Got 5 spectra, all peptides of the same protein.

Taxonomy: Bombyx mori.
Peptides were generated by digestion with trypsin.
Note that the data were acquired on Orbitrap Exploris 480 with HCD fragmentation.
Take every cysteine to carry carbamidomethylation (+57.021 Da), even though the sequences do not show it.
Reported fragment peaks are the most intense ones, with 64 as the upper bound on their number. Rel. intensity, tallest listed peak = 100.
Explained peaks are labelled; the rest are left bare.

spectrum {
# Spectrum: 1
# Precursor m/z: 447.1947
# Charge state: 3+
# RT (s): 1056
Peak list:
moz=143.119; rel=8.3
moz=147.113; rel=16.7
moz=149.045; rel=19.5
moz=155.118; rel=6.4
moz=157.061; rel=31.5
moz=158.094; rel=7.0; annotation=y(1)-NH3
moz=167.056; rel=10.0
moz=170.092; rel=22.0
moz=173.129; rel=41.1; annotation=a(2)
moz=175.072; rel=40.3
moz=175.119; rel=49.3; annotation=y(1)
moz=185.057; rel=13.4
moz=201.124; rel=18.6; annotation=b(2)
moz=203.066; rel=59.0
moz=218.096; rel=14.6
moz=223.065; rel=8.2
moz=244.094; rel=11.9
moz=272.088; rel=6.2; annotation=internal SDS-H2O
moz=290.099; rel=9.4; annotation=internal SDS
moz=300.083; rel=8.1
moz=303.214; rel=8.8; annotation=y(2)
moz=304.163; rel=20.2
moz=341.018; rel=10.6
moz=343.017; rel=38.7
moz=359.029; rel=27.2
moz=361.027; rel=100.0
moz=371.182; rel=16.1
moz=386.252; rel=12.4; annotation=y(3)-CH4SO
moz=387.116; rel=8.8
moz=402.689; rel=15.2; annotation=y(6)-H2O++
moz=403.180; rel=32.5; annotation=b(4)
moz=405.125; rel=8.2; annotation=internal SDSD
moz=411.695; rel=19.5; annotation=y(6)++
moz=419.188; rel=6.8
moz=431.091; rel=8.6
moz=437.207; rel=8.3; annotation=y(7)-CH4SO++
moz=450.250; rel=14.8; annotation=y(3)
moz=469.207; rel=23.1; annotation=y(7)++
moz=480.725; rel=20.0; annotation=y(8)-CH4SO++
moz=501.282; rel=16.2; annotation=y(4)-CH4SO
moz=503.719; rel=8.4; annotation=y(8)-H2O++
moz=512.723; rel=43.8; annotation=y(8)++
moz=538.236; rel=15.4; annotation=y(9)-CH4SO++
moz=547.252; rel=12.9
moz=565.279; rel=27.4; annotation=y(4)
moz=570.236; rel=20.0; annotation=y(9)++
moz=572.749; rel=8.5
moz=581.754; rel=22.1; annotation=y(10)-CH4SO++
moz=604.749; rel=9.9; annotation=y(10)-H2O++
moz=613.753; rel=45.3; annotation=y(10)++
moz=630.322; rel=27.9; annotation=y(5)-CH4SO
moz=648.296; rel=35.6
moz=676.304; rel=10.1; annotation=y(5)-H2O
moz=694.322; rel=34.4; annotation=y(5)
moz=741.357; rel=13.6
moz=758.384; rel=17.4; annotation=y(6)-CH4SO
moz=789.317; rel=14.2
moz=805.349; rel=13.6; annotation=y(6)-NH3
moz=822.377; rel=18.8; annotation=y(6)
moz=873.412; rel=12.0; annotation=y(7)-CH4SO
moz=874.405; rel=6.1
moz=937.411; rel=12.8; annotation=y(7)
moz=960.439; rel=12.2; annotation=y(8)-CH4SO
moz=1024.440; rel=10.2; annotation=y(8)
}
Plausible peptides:
  LSDSDQEDM(+15.99)KR | 0.90

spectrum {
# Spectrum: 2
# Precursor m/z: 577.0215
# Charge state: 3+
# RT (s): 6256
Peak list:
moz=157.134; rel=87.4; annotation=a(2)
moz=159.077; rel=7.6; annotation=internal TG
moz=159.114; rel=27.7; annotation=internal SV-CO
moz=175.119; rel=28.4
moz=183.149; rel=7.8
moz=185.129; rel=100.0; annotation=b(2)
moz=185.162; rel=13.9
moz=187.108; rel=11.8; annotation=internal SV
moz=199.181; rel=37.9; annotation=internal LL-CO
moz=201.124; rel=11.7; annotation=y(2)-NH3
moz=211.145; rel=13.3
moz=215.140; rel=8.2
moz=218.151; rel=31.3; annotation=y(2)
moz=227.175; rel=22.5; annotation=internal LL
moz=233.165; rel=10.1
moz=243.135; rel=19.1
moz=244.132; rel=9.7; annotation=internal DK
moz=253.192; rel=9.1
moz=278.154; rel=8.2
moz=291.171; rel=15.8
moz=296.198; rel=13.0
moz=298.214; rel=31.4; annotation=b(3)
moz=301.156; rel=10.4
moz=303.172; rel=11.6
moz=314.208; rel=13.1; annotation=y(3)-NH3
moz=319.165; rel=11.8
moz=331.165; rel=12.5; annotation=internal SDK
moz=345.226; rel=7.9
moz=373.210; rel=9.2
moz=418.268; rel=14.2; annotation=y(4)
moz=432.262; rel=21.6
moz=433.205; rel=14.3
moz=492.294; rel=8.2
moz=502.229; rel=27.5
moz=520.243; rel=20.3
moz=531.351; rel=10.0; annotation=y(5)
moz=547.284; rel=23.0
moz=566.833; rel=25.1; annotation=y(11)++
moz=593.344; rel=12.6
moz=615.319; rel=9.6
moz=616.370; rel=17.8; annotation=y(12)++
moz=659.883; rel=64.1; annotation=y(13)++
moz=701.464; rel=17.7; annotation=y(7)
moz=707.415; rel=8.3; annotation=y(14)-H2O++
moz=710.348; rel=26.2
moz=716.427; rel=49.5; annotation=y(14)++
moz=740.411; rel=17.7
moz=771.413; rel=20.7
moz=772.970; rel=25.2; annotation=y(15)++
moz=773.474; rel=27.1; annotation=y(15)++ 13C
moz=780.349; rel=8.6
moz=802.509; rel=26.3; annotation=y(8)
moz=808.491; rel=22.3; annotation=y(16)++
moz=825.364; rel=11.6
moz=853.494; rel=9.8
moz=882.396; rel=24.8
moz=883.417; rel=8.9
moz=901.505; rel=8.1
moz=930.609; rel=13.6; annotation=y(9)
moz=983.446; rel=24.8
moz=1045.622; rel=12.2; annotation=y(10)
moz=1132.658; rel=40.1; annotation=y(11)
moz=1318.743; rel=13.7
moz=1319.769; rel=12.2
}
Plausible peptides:
  LALLSVSDKTGLLSLAK | 0.99

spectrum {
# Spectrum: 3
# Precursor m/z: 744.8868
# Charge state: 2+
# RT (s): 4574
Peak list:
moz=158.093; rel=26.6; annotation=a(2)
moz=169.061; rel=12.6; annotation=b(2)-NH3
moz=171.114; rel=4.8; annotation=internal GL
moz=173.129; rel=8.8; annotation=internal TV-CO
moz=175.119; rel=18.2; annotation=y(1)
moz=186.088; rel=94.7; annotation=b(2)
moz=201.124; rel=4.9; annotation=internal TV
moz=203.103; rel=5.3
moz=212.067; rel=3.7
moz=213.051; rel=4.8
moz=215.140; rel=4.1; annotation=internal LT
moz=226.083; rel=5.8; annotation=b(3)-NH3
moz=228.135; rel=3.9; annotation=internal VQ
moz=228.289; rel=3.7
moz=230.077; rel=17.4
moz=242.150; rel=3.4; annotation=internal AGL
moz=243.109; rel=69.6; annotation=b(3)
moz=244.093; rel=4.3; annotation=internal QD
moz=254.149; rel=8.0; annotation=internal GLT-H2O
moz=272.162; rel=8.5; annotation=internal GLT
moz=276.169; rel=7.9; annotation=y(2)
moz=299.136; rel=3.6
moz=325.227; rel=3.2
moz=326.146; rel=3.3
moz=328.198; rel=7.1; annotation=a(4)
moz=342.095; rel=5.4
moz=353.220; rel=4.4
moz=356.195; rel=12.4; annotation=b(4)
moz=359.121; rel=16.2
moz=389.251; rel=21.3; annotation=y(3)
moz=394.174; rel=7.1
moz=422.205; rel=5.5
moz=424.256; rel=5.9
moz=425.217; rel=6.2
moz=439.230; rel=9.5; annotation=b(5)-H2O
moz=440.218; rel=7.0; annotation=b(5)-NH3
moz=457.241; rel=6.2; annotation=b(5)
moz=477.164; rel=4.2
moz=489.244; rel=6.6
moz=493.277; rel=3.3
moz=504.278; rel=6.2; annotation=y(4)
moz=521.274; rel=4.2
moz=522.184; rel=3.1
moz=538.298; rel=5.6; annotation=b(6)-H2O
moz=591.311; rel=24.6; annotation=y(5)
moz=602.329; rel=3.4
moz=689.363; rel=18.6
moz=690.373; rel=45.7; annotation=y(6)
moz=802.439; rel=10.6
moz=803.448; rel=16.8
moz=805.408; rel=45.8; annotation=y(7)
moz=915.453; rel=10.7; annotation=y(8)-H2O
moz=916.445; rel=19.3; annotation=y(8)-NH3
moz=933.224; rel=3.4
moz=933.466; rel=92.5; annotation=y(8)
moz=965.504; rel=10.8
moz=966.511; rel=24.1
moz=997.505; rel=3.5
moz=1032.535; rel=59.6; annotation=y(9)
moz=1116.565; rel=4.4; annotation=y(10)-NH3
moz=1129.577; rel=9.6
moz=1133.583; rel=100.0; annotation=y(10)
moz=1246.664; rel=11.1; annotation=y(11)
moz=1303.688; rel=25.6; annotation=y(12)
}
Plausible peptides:
  NAGLTVQDVSDITR | 0.99
Probable second peptide in the scan: DNEYYISLGQER/2 at m/z 743.85, with b(2) 230.077, b(3) 359.121, y(4) 489.244, b(4) 522.184, y(5) 602.329, y(6) 689.363, y(7) 802.439, y(8) 965.504

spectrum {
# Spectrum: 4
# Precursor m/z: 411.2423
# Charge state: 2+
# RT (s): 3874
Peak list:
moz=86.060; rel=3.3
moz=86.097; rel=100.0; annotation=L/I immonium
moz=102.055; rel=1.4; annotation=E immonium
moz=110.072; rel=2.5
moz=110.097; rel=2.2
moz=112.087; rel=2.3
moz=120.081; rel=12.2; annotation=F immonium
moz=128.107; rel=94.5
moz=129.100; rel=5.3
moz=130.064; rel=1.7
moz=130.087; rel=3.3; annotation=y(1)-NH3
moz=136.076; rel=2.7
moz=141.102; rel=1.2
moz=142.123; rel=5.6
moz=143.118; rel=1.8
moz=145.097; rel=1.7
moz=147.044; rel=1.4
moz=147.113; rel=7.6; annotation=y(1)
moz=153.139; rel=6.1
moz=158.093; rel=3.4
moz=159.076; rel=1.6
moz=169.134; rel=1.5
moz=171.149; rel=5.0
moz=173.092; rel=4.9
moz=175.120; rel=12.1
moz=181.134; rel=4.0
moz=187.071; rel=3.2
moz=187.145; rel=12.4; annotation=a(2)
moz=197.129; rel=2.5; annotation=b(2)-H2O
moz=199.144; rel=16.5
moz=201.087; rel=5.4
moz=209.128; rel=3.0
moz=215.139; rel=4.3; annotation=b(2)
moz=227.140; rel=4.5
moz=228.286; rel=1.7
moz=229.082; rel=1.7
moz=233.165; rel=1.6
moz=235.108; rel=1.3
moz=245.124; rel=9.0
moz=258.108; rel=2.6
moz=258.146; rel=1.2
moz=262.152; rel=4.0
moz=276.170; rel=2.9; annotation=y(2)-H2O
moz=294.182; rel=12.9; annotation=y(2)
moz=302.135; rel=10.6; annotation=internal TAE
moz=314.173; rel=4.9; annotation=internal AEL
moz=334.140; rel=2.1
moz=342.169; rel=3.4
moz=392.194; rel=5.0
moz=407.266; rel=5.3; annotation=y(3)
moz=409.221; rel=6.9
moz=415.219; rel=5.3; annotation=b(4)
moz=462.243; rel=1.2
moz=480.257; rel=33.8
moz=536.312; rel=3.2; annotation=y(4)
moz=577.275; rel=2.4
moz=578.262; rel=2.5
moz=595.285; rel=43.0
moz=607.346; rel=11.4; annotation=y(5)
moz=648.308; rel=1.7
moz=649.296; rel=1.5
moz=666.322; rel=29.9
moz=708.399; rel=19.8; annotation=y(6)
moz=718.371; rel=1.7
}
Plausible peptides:
  ITAELFK | 0.99

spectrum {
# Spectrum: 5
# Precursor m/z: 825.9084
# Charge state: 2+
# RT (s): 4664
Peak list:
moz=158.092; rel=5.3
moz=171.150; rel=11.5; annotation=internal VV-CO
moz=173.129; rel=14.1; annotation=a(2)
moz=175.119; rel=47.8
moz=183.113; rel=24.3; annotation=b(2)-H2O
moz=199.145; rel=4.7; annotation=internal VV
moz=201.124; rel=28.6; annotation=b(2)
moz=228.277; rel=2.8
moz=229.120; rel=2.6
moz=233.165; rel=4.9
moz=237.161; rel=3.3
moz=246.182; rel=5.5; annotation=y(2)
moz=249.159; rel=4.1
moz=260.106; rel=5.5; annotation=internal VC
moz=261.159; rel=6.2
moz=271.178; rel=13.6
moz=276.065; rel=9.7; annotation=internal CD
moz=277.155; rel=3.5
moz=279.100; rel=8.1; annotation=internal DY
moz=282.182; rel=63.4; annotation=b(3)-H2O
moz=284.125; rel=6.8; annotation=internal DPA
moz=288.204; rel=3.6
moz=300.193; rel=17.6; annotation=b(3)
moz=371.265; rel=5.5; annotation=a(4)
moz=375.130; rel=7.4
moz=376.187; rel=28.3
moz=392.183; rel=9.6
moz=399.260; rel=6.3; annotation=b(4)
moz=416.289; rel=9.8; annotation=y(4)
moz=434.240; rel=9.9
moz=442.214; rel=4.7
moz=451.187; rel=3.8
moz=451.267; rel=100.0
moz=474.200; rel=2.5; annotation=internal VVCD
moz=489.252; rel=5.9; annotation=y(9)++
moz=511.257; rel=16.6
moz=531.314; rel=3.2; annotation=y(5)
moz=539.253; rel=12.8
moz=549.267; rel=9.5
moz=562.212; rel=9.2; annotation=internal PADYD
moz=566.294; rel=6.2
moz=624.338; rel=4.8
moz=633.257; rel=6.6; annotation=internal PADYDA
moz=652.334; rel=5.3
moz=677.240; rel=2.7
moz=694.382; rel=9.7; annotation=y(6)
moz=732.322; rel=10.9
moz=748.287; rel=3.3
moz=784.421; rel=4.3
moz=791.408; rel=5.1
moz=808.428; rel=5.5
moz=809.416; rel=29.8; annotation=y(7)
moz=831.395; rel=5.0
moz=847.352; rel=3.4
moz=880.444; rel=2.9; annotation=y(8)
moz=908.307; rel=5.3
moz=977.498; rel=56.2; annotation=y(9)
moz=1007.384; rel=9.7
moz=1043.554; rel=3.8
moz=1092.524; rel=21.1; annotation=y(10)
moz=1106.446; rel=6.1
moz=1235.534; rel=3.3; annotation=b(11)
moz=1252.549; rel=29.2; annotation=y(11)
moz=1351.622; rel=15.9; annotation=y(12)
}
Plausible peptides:
  VTVVCDPADYDAVVK | 0.99

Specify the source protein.
Bifunctional purine biosynthesis protein ATIC (A0A8R2HNV9).

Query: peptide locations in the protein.
LALLSVSDKTGLLSLAK (7-23), NAGLTVQDVSDITR (44-57), LSDSDQEDMKR (81-91), VTVVCDPADYDAVVK (143-157), ITAELFK (393-399).

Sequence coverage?
64 of the 591 residues, or 11%.